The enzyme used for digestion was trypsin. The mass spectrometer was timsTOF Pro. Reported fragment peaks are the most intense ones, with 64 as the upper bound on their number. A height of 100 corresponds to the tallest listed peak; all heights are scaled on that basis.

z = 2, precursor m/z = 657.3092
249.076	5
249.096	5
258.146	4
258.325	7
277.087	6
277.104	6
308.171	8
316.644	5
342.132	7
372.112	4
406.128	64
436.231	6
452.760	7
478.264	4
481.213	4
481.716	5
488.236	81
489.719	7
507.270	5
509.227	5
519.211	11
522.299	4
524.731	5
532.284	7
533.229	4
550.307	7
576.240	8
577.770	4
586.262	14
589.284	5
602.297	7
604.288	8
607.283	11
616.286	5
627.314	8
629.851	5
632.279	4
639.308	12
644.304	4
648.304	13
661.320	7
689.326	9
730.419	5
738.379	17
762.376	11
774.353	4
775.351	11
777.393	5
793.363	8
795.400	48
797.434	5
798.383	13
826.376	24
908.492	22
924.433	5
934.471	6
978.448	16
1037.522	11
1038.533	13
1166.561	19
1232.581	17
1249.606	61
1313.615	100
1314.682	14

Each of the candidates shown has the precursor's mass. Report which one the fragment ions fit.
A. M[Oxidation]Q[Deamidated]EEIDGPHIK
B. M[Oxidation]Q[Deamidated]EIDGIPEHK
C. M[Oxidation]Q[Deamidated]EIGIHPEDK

C, peptide M[Oxidation]Q[Deamidated]EIGIHPEDK.

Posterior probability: 99%
Interpreted peaks:
* 488.236 = y4
* 738.379 = y6
* 795.400 = y7
* 908.492 = y8
* 1037.522 = y9
* 1166.561 = y10
* 277.087 = b2
* 406.128 = b3
* 519.211 = b4
* 576.240 = b5
* 689.326 = b6
* 826.376 = b7
* 607.283 = y5-H2O
* 777.393 = y7-H2O
* 342.132 = b3-CH4SO
* 762.376 = b7-CH4SO
* 661.320 = a6
* 798.383 = a7
* 648.304 = p-H2O(2+)
* 308.171 = internal GIH
* 1038.533 = y9 isotope